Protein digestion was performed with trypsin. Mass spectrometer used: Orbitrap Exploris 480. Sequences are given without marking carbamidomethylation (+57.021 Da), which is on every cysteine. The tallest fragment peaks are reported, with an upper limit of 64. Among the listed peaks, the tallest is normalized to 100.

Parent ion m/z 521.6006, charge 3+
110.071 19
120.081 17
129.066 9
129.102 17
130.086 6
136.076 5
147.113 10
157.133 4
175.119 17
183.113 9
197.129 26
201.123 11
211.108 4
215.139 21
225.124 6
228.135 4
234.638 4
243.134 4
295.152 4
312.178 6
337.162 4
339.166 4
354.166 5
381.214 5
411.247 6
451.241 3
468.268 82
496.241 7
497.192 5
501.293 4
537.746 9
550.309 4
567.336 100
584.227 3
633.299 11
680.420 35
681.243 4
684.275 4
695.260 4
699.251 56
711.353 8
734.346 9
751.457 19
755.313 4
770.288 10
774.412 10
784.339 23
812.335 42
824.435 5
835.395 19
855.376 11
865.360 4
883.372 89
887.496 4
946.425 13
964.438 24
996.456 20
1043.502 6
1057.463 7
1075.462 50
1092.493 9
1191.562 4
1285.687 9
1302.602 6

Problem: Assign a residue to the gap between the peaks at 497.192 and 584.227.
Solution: Delta = 87.035; match: serine (S) (residue mass 87.032).

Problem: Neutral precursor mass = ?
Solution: The m/z less the proton mass (1.00728), all multiplied by 3, is 1561.780 Da.

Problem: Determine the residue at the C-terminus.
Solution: R, arginine.

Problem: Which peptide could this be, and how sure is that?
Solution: GAAHCSDIAIVGVHR, probability 0.99

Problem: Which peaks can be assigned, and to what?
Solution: [(110.071, "immonium H"), (129.066, "b2"), (175.119, "y1"), (234.638, "y4^2+"), (295.152, "y2-17"), (312.178, "y2"), (337.162, "b4"), (411.247, "y3"), (451.241, "y4-17"), (468.268, "y4"), (497.192, "b5"), (550.309, "y5-17"), (567.336, "y5"), (584.227, "b6"), (680.420, "y6"), (681.243, "b7-18"), (699.251, "b7"), (751.457, "y7"), (784.339, "a8"), (812.335, "b8"), (855.376, "a9"), (865.360, "b9-18"), (883.372, "b9"), (996.456, "b10")]

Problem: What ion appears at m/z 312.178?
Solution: mz=312.178; ion=y2; description=the last 2 residues (HR), charge 1+

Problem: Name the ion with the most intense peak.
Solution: The ion at m/z 567.336 is y5, corresponding to the last 5 residues (VGVHR), charge 1+.

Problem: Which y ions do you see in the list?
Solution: y1, y2, y3, y4, y5, y6 and y7.